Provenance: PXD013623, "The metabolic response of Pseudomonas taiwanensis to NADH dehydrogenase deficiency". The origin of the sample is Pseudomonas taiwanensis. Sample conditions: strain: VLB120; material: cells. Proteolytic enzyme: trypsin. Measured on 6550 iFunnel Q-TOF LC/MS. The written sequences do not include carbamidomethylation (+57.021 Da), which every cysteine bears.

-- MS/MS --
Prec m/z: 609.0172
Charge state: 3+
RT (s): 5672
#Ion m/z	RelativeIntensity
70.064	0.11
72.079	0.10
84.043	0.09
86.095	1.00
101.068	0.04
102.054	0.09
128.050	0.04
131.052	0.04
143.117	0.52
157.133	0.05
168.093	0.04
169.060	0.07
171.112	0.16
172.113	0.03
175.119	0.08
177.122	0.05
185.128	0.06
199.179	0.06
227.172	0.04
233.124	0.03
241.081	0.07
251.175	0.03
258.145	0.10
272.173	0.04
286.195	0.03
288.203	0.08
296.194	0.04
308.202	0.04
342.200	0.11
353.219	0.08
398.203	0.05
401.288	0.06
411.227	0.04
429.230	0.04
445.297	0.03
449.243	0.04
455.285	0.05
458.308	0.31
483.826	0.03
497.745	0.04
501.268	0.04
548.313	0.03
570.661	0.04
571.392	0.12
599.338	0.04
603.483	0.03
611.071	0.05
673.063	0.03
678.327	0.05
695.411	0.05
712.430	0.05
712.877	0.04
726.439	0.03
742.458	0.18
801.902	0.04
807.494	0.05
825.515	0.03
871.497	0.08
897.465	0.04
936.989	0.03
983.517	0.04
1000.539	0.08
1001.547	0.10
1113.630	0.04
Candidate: GLSLLDLIEEGNLGLIR, 99%
Formula: C81H141N21O26
Calculated monoisotopic mass: 1824.0357 Da
Precursor mass error: -3.2 ppm
Share of listed intensity explained: 68%
Cleavages seen: 12 of 16
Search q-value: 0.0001
Protein match: RNA polymerase sigma factor RpoS (rpoS, A0ABR6VBG7)
Location: 119-135
Measured neutral mass: 1824.030 Da
Residues the ladder does not order: G1-L2, L4-D6, G11-N12
Peak annotations:
E-H2O immonium 84.043
L/I immonium 86.095
E immonium 102.054
a2 143.117
b2 171.112
y1 175.119
b3 258.145
y5 2+ 286.195
y2 288.203
internal LLD 342.200
b4-H2O 353.219
y3 401.288
internal LLDL 455.285
y4 458.308
y10-H2O 2+ 548.313
y5 571.392
b6 599.338
b7 712.430
y7 742.458
b8-H2O 807.494
b8 825.515
y8 871.497
y9-NH3 983.517
y9 1000.539
y9 13C 1001.547
y10 1113.630